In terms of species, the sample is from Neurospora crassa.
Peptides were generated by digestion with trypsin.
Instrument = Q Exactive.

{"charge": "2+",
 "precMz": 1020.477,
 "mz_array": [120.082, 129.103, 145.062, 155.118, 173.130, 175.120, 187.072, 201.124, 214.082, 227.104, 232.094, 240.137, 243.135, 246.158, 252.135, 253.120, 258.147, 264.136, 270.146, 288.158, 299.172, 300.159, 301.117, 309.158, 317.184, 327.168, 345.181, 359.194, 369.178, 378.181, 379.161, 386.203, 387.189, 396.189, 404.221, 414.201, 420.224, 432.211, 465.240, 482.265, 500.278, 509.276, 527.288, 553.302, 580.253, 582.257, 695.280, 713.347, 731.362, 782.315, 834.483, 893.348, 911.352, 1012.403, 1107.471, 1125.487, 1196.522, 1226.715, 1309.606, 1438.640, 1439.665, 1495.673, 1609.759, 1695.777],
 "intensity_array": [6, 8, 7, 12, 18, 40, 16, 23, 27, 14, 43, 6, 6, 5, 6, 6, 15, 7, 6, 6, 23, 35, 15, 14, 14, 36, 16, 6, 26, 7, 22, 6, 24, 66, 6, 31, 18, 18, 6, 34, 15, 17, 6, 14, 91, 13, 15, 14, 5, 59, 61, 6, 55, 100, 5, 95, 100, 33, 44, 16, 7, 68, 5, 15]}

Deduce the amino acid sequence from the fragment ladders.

Precursor m/z = 1020.477, charge = 2+, neutral mass = 2038.939 Da.

With water plus a proton (19.018) as the starting point, the y ladder from the C-terminus reads:
y1 175.120: +156.102 = R
y2 246.158: +71.038 = A
y4 420.224: +174.066 = possibly S + S
y5 580.253: +160.029 = C(+57.02)
y6 695.280: +115.027 = D
y7 782.315: +87.035 = S
y8 911.352: +129.037 = E
y9 1012.403: +101.051 = T
y10 1125.487: +113.084 = L/I
y11 1196.522: +71.035 = A
y12 1309.606: +113.084 = L/I
y13 1438.640: +129.034 = E
y14 1495.673: +57.033 = G
y16 1695.777: +200.104 = tentatively L/I + S, or T + V, order unknown
Subtract the last y ion from the whole peptide (MH+): 344.17 = a gap of unknown composition

b ladder (N-terminus first), start = proton (1.007):
b2 145.062: +144.055 = tentatively G + S, order unknown
b3 232.094: +87.032 = S
b4 345.181: +113.087 = L/I
b5 432.211: +87.030 = S
b 731.362: +299.151 = tentatively L/I + W, order unknown

Joining the ladders at b 432.211 and y 1495.673: 113.07 = L/I

These steps get as far as <144.055>SLSLGELALTESDC(cam)<174.066>AR, leaving the gaps open. Leu and Ile weigh the same, so both are written L.

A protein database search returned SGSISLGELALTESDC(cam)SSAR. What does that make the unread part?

SG weighs 144.053, for the gap of 144.055.
SS weighs 174.064, for the gap of 174.066.
The whole peptide comes to 2038.948 Da, against 2038.939 measured.

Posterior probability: 99%
Identified fragments:
145.062 → b2
173.130 → int SI-CO
175.120 → y1
187.072 → int GE
201.124 → int SI
214.082 → b3-H2O
232.094 → b3
240.137 → int GSI-H2O
243.135 → int EL
246.158 → y2
258.147 → int GSI
270.146 → int SIS-H2O
288.158 → int SIS
300.159 → int LGE
317.184 → a4
327.168 → b4-H2O
345.181 → b4
387.189 → int SLGE
414.201 → b5-H2O
420.224 → y4
432.211 → b5
527.288 → b6-H2O
580.253 → y5
695.280 → y6
713.347 → b8-H2O
731.362 → b8
782.315 → y7
893.348 → y8-H2O
911.352 → y8
1012.403 → y9
1107.471 → y10-H2O
1125.487 → y10
1196.522 → y11
1309.606 → y12
1438.640 → y13
1495.673 → y14
1695.777 → y16